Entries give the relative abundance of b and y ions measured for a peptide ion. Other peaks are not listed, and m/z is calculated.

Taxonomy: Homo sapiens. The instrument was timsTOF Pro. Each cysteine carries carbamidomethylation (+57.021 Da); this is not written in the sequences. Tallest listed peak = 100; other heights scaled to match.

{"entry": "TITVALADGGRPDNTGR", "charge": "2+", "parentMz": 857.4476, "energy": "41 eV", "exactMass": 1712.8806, "msms": [[1267.66,62,"b13"],[1228.60,63,"y12"],[1055.58,28,"b11"],[1044.48,46,"y10"],[929.45,78,"y9"],[785.44,100,"b8"],[659.31,65,"y6"],[599.38,88,"b6"],[447.23,51,"y4"]]}

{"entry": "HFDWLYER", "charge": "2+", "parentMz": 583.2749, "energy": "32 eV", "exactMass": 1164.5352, "msms": [[1028.48,100,"y7"],[881.42,100,"y6"],[766.39,42,"y5"],[699.32,40,"b5"],[580.31,22,"y4"],[467.22,29,"y3"],[285.13,73,"b2"]]}

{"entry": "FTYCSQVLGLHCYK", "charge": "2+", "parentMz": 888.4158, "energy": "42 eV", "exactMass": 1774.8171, "msms": [[1527.71,24,"y12"],[1364.64,26,"y11"],[1306.62,22,"b11"],[1204.61,21,"y10"],[1169.57,12,"b10"],[1117.58,34,"y9"],[989.52,35,"y8"],[890.46,48,"y7"],[886.38,48,"b7"],[787.31,22,"b6"],[777.37,88,"y6"],[720.35,31,"y5"],[607.27,45,"y4"],[572.22,39,"b4"],[470.21,100,"y3"]]}

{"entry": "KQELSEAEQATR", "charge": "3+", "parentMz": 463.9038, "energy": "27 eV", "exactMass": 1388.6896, "msms": [[1004.50,17,"y9"],[915.44,19,"b8"],[891.42,8,"y8"],[804.38,6,"y7"],[786.40,48,"b7"],[715.36,24,"b6"],[675.34,44,"y6"],[631.30,4,"y11++"],[604.30,100,"y5"],[586.32,26,"b5"],[499.29,20,"b4"],[475.26,67,"y4"],[458.22,15,"b8++"],[386.20,18,"b3"],[347.20,51,"y3"],[276.17,27,"y2"],[257.16,18,"b2"]]}

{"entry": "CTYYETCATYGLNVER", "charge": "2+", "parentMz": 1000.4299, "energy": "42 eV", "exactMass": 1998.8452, "msms": [[1283.60,84,"y11"],[1182.56,55,"y10"],[1022.53,57,"y9"],[951.49,54,"y8"],[850.44,100,"y7"],[818.30,34,"b6"],[717.25,37,"b5"],[687.38,42,"y6"],[630.36,54,"y5"],[588.21,43,"b4"],[517.27,43,"y4"],[304.16,50,"y2"]]}